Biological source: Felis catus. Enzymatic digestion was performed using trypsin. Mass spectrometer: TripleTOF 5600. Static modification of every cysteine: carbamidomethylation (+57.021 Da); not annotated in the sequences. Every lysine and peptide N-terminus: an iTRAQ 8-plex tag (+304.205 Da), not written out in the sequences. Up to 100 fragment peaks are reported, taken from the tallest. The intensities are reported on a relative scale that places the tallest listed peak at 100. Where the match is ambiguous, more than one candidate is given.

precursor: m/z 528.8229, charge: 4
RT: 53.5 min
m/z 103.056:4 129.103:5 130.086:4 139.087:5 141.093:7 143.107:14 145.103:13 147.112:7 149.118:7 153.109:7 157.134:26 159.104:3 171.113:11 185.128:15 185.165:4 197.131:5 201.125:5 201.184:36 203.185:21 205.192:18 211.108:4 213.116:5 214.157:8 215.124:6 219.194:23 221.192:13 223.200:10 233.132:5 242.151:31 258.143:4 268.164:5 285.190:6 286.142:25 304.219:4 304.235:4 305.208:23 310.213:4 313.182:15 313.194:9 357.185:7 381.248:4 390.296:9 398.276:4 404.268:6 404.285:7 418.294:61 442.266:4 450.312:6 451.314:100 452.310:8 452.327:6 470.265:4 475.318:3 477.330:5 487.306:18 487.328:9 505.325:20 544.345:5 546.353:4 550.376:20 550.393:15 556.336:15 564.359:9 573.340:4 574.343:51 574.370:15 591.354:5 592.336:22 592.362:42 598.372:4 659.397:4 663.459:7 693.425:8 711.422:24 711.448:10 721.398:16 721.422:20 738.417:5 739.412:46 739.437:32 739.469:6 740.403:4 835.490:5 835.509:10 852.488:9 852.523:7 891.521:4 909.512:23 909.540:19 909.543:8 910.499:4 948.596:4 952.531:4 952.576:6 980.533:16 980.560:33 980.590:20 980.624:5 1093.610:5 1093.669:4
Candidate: LSSFIGAIAIGDLVK (0.99)
Elemental formula: C84[13C]14H166N22[15N]2O26
Theoretical neutral mass: 2111.2816 Da
Error: -9.0 ppm
Matched intensity: 40%
Species: Felis catus
Neutral mass: 2111.262 Da
Order not shown by the fragments: G11-D12
Ion assignments: 305.208 whole tag; 313.182 int. GAIA; 390.296 a1; 418.294 b1; 451.314 y1; 477.330 a2; 487.306 b2-H2O; 505.325 b2; 550.393 y2; 564.359 a3; 574.343 b3-H2O; 592.362 b3; 663.459 y3; 721.422 b4-H2O; 739.437 b4; 835.509 y5; 852.523 b5; 891.521 b6-H2O; 909.540 b6; 948.596 y6; 952.576 a7; 980.560 b7; 1093.669 b8